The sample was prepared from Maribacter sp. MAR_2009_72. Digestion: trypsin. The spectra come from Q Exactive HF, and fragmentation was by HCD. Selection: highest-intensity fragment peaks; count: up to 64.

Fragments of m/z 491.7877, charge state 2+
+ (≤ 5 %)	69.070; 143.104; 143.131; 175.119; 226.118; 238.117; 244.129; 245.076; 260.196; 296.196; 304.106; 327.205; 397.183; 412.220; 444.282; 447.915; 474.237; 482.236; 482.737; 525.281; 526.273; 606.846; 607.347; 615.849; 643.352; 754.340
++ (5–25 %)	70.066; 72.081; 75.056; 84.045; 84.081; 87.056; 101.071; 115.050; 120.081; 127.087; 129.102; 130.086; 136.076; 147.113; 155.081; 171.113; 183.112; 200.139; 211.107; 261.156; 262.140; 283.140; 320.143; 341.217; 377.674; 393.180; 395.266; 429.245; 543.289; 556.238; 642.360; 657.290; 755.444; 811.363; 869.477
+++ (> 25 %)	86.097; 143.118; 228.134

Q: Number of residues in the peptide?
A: The peptide has 9 residues.

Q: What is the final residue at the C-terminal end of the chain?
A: K, lysine.

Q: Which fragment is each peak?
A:
147.113	y1 +K
261.156	y2 +N
429.245	y4 +PA
543.289	y5 +N
642.360	y6 +V
755.444	y7 +L
869.477	y8 +N
228.134	b2 +IN
341.217	b3 +L
129.102	y1-H2O
130.086	y1-NH3
244.129	y2-NH3
412.220	y4-NH3
211.107	b2-NH3
200.139	a2
283.140	NPA internal
327.205	NLV internal
397.183	NPAN internal
70.066	immonium P
72.081	immonium V
84.081	immonium K-NH3
86.097	immonium L/I
87.056	immonium N

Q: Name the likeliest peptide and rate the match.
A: INLVNPANK
Probability: 99%
Likely co-fragmented peptide: GIGPTYMDK (2+, m/z 491.24): b2 171.113, y2 262.140, y3 393.180, y5 657.290, y6 754.340, y7 811.363